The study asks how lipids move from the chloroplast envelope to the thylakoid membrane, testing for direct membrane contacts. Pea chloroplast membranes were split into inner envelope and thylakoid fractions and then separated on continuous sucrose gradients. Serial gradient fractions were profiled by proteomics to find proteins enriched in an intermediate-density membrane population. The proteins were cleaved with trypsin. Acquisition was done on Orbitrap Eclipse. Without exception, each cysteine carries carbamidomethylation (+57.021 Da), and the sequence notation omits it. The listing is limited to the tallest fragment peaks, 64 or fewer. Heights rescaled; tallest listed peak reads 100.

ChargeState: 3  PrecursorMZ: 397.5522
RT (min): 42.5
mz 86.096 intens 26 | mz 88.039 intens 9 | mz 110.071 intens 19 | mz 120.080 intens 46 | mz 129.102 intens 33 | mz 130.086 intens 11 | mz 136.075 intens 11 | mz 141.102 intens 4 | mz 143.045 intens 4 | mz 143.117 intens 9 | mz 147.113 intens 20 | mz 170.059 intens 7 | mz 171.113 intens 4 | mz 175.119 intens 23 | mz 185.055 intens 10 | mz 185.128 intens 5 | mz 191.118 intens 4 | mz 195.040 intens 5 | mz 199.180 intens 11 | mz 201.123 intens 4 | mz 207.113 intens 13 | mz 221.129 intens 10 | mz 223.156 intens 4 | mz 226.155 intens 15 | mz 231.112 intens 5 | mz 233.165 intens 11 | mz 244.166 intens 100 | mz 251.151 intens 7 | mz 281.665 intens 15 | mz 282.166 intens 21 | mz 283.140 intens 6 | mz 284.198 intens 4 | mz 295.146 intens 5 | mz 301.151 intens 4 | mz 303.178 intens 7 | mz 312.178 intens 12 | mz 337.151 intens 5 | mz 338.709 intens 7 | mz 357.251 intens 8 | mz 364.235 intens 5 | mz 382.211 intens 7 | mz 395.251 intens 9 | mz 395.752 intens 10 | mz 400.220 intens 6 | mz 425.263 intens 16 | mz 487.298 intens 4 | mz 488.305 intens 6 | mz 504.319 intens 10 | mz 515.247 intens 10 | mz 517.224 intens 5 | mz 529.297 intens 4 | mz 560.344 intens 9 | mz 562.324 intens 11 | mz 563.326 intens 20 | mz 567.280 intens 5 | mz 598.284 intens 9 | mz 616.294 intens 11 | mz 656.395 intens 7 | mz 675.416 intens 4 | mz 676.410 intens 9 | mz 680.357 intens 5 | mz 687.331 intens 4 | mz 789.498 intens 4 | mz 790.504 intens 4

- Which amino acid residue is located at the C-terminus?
  Lysine [K].

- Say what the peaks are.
  147.113 y1 | 244.166 y2 | 357.251 y3 | 504.319 y4 | 676.410 y6 | 338.709 y6++ | 301.151 b3 | 400.220 b4 | 515.247 b5 | 616.294 b6 | 687.331 b7 | 129.102 y1-H2O | 130.086 y1-NH3 | 226.155 y2-H2O | 487.298 y4-NH3 | 283.140 b3-H2O | 382.211 b4-H2O | 598.284 b6-H2O | 88.039 a1 | 86.096 imm L/I | 120.080 imm F

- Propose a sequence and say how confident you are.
  N[Deamidated]GKVDTAFIPK
Est. probability: 98%
Other possibilities: none

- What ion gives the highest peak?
  m/z 244.166 = y2; the last 2 residues (PK), charge 1+.

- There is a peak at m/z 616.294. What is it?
  The ion observed at m/z 616.294 is b6. It represents the first 6 residues (NGKVDT), charge 1+.

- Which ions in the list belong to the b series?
  b3, b4, b5, b6 and b7.

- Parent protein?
  Biotin carboxylase (KIW84_070615, A0A9D4VGS8, Pisum sativum), residues 505 to 515.